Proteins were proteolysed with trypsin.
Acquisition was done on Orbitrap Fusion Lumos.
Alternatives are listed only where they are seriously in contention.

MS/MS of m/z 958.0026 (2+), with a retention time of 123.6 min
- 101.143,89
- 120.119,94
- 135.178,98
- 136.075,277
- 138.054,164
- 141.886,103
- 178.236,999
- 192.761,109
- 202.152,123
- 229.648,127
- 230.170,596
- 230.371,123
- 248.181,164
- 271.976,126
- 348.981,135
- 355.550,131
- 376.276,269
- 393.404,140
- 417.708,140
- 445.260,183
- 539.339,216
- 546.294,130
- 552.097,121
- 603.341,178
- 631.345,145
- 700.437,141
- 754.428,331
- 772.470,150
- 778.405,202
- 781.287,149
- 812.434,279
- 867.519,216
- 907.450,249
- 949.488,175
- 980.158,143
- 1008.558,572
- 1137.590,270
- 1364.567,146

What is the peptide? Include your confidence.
{"[+229.1629]-TNWFEPVGSEYK[+229.1629]": "near certain, 99%"}

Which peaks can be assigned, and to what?
136.075 is Imm-Y | 230.170 is tag ion | 376.276 is y(1) | 445.260 is b(2) | 539.339 is y(2) | 603.341 is a(3) | 631.345 is b(3) | 778.405 is b(4) | 812.434 is y(5) | 907.450 is b(5) | 949.488 is prec-NH3^2 | 1008.558 is y(7) | 1137.590 is y(8)

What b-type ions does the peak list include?
b2, b3, b4 and b5.